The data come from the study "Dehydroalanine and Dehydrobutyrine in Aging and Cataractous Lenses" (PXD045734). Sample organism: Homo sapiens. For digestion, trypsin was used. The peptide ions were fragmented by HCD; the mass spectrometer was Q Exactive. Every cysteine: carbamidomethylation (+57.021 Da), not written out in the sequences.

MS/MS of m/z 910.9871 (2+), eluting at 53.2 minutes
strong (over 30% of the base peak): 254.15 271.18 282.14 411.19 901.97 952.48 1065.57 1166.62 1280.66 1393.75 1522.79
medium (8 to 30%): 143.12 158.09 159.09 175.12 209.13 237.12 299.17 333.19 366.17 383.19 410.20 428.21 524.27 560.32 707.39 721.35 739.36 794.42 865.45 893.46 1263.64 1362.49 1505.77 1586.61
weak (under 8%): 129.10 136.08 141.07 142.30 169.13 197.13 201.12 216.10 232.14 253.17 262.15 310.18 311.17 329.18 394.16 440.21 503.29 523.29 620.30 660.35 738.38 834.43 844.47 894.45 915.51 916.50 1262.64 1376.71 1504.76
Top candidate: no reliable match
Neutral mass: 1819.960 Da